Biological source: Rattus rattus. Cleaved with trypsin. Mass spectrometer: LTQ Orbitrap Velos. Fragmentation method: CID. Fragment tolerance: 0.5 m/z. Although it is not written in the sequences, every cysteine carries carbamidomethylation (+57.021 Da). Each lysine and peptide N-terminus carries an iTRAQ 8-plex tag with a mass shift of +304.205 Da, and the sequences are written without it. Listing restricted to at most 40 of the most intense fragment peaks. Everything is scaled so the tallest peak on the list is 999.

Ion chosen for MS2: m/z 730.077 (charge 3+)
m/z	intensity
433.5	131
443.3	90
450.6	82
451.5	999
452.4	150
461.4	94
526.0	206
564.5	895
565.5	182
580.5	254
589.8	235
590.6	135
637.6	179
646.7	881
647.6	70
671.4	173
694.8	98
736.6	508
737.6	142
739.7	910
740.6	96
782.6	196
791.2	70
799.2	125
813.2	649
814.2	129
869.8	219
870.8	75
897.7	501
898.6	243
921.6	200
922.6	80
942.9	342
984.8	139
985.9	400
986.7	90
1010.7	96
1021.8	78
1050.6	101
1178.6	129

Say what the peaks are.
[(451.5, "y1"), (739.7, "b12²⁺"), (564.5, "y2"), (646.7, "b10²⁺"), (813.2, "b13²⁺"), (736.6, "b5"), (897.7, "y5"), (580.5, "b3"), (898.6, "y5 isotope"), (869.8, "b14²⁺ or y13-H2O²⁺"), (526.0, "b8²⁺"), (921.6, "b7"), (782.6, "y4"), (565.5, "y2 isotope"), (637.6, "b4 or b10-H2O²⁺"), (452.4, "y1 isotope"), (737.6, "b5 isotope"), (433.5, "b2 or y1-H2O"), (1178.6, "b9"), (1050.6, "b8"), (1010.7, "y6"), (461.4, "b7²⁺"), (922.6, "b7 isotope")]

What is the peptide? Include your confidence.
{"GAFGVGQEQIDAFLK": "very high, 99%"}